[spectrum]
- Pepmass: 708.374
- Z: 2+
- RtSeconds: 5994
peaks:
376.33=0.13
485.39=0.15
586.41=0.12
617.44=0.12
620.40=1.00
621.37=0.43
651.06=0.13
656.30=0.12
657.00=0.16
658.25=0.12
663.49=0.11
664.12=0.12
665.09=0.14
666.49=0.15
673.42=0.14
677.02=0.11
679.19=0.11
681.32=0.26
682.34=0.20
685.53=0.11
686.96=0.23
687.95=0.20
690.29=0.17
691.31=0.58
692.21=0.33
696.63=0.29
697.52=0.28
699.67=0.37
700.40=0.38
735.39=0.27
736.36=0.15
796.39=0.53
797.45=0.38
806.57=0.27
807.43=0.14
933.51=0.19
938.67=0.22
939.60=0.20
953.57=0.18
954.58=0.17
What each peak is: y1 +K[+229.1629] (376.33), y3 +PF (620.40), y4 +D (735.39), y5 +A (806.57), y6 +F (953.57), b6 (681.32), b7 +D (796.39), parent-H2O++ (699.67), y3 13C (621.37), y4 13C (736.36), y5 13C (807.43)
Peptide call: LYGEFADPFK[+229.1629], probability 0.99
Modified residues: a TMT 6/10/11-plex tag on K10 | Formula: C66[13C]4H99N12[15N]O18 | Share of listed intensity explained: 39% | Backbone bonds with an ion: 5 of 9 | Protein: Nuclear pore complex protein Nup155 (NUP155, O75694) | Observed mass: 1414.733 Da | Order not fixed by the main ion series: L1-E4, P8-F9

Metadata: The sample material stems from Homo sapiens. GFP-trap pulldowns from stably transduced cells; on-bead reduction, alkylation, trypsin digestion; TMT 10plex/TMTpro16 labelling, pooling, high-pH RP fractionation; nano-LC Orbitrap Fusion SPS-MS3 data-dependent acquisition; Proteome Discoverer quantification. Sample details: material: GFP-trap pulldown from cultured cells; treatment: GFP-trap pull-down; method: TMT 10plex, high-pH fractionated, SPS-MS3, Proteome Discoverer result file. Proteolytic enzyme: trypsin. Fragmentation method: CID. Fragment tolerance: 0.5 m/z.